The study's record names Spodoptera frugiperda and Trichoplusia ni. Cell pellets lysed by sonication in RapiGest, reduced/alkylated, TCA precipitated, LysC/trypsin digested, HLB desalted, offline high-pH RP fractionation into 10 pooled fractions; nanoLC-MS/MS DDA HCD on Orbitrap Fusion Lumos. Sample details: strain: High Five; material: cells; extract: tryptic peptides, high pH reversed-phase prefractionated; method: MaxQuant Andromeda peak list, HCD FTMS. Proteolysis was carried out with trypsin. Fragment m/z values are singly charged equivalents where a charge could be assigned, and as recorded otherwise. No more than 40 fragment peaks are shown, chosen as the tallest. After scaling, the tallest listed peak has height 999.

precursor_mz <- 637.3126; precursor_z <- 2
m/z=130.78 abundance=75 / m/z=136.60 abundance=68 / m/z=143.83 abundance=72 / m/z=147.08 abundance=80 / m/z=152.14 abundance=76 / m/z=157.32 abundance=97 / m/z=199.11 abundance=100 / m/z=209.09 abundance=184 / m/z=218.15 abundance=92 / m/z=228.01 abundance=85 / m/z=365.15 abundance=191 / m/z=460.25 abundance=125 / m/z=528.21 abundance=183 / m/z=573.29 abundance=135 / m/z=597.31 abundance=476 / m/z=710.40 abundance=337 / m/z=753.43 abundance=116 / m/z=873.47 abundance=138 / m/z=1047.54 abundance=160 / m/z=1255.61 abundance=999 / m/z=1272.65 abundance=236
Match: EPSSYIHNQAK (confidence 99%)
Elemental formula: C55H84N16O19 | Calculated mass: 1272.6099 Da | Share of listed intensity explained: 40% | Cleavages seen: 6 of 10 | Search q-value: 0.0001 | Residues whose order the peaks leave open: E1-P2, N8-Q9, A10-K11
Peaks accounted for: y5 597.31, y6 710.40, b2-H2O 209.09, y9 1047.54, y7 873.47, y4 460.25, a2 199.11, y2 218.15